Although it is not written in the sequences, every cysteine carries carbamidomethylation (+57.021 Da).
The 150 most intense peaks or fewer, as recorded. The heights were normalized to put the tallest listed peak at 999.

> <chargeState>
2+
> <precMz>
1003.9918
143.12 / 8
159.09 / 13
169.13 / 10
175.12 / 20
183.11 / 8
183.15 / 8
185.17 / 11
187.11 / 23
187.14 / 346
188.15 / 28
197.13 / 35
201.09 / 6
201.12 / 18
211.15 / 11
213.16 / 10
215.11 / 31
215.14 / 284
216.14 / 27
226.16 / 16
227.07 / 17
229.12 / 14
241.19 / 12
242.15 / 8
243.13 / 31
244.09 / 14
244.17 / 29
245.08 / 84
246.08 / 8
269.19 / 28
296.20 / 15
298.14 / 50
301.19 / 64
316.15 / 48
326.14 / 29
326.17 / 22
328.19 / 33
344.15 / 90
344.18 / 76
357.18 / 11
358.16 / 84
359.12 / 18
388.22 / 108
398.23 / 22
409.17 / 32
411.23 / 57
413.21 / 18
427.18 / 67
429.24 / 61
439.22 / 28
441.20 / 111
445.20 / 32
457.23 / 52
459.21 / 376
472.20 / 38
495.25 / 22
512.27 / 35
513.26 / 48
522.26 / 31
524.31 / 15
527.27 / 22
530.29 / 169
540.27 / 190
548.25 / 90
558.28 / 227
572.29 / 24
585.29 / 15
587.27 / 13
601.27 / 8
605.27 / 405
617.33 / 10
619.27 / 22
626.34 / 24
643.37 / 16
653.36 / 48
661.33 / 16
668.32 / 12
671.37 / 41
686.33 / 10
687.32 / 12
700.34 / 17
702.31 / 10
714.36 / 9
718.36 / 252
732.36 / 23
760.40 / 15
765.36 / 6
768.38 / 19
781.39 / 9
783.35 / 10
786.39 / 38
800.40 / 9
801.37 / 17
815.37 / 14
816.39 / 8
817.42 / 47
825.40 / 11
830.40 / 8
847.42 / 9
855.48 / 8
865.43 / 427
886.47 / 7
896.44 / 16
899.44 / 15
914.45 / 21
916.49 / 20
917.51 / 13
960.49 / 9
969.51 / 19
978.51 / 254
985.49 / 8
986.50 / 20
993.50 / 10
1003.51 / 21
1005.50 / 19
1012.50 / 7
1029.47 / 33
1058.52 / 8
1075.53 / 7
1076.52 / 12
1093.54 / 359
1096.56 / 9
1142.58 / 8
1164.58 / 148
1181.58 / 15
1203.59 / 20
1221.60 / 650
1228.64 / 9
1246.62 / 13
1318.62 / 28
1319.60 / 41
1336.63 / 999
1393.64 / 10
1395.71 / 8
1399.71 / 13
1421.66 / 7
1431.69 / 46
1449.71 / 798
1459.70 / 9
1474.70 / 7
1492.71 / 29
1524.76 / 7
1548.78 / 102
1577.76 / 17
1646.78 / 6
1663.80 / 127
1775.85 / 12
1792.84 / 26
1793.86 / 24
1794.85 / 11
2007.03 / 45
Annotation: 244.17 is y2; 301.19 is y3; 388.22 is y4; 548.25 is y5; 605.27 is y6; 718.36 is y7; 865.43 is y8; 978.51 is y9; 1093.54 is y10; 1164.58 is y11; 1221.60 is y12; 1336.63 is y13; 1449.71 is y14; 1548.78 is y15; 1663.80 is y16; 1792.84 is y17; 215.14 is b2; 344.18 is b3; 459.21 is b4; 558.28 is b5; 671.37 is b6; 786.39 is b7; 914.45 is b9; 1029.47 is b10; 226.16 is y2-H2O; 587.27 is y6-H2O; 847.42 is y8-H2O; 1075.53 is y10-H2O; 1076.52 is y10-NH3; 1203.59 is y12-H2O; 1318.62 is y13-H2O; 1319.60 is y13-NH3; 1431.69 is y14-H2O; 1646.78 is y16-NH3; 197.13 is b2-H2O; 326.17 is b3-H2O; 441.20 is b4-H2O; 540.27 is b5-H2O; 653.36 is b6-H2O; 768.38 is b7-H2O; 825.40 is b8-H2O; 896.44 is b9-H2O; 187.14 is a2; 530.29 is a5; 643.37 is a6; 185.17 is internal-VI-CO; 201.12 is internal-ID-CO; 213.16 is internal-VI; 227.07 is internal-ED-H2O; 229.12 is internal-ID; 243.13 is internal-LE; 244.09 is internal-DGA; 245.08 is internal-ED; 326.14 is internal-EDV-H2O; 328.19 is internal-DVI; 344.15 is internal-EDV; 357.18 is internal-IDGA; 358.16 is internal-LED; 359.12 is internal-DGAD; 457.23 is internal-LEDV; 188.15 is a2 isotope; 216.14 is b2 isotope; 246.08 is internal-ED isotope
Sequence: TLEDVIDGADIFLGCSGPK (prob. 99%)
Modifications: only the fixed ones; Error: +1.2 ppm; Intensity explained: 83%; Cleavages seen: 16 of 18; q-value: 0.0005; Observed mass: 2005.969 Da

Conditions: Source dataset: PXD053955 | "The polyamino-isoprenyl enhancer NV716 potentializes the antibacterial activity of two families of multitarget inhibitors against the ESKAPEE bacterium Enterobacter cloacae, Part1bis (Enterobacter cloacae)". The analysed material came from Enterobacter cloacae. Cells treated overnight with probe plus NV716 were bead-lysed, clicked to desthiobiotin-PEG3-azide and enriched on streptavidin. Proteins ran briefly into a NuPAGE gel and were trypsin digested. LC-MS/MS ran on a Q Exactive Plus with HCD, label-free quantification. The sample: strain: ATCC 23355; material: cell lysate; extract: streptavidin enrichment of click-labelled proteins. Proteins were subjected to digestion with trypsin. Measured on Q Exactive Plus. Note that fragments of known charge are reported as if singly charged.